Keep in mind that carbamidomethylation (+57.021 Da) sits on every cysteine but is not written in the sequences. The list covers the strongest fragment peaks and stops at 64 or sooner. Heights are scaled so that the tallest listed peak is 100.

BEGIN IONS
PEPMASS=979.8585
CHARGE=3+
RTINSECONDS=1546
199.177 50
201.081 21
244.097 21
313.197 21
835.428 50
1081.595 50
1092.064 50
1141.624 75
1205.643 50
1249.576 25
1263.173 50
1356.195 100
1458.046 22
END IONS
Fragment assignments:
| m/z | ion |
|---|---|
| 1081.595 | y11 |
| 1092.064 | y23²⁺ |
| 1141.624 | y24²⁺ |
| 1205.643 | y25²⁺ |
| 1263.173 | y26²⁺ |
| 1356.195 | y28²⁺ |
| 199.177 | a2 |
Best hit: LLSVDQVDAAQSGHPGAPLGLAPAAHAVFK
Probability: 60%
Not ruled out: something else [40%]

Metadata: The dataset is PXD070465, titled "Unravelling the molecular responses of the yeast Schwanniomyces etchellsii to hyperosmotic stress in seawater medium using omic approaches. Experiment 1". Sample conditions: organism: Schwanniomyces etchellsii; strain: CECT 11406; material: yeast cells. Digestion was done with trypsin. Acquired on TripleTOF 6600+.